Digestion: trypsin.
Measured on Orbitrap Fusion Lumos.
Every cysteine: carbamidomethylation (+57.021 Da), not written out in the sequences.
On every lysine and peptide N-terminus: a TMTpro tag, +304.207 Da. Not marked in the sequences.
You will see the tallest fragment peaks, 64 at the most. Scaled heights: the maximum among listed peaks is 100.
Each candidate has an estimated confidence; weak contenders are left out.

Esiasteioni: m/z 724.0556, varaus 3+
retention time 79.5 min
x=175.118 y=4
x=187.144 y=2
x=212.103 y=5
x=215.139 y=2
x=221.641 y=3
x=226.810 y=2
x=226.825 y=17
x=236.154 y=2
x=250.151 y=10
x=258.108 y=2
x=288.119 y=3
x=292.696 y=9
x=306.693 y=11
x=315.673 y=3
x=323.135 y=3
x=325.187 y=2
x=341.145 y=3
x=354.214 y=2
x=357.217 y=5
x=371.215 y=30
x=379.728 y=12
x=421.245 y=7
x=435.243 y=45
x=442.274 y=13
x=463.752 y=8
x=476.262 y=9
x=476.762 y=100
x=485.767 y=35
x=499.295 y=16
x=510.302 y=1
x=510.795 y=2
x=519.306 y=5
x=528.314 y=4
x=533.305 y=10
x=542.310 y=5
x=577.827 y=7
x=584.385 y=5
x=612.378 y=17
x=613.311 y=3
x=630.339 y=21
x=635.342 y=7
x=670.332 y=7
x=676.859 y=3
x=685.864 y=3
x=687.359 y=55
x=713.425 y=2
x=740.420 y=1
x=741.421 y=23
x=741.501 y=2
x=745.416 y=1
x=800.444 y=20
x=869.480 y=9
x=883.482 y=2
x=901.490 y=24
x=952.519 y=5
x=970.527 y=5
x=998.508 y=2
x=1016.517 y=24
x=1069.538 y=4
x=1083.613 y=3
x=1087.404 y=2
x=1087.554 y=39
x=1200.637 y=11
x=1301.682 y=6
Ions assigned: y1 +R at 175.118 | y4 +GIM at 476.262 | y6 +PG at 630.339 | y6²⁺ at 315.673 | y7 +G at 687.359 | y8 +L at 800.444 | y9 +T at 901.490 | y10 +D at 1016.517 | y11 +A at 1087.554 | y12 +I at 1200.637 | y13 +T at 1301.682 | b1 +H at 442.274 | b1²⁺ at 221.641 | b2 +G at 499.295 | b2²⁺ at 250.151 | b3 +L at 612.378 | b3²⁺ at 306.693 | b4 +E at 741.421 | b4²⁺ at 371.215 | b5 +Q at 869.480 | b5²⁺ at 435.243 | b6 +T at 970.527 | b6²⁺ at 485.767 | b7 +I at 1083.613 | b7²⁺ at 542.310 | b8²⁺ +A at 577.827 | b9²⁺ +D at 635.342 | b10²⁺ +T at 685.864 | y6-NH3 at 613.311 | y7-NH3 at 670.332 | y9-H2O at 883.482 | y10-H2O at 998.508 | y11-H2O at 1069.538 | b6-H2O at 952.519 | b6-H2O²⁺ at 476.762 | b7-H2O²⁺ at 533.305 | b10-H2O²⁺ at 676.859 | a3 at 584.385 | a4 at 713.425 | internal TI-CO at 187.144 | internal GPG at 212.103 | internal TI at 215.139 | internal EQ at 258.108 | internal ADT at 288.119 | internal LGPG at 325.187
Rank 1: HGLEQTIADTLGPGGIMR, probability 99%
Intensity explained: 87%
Residues whose order the peaks leave open: P13-G14, G15-M17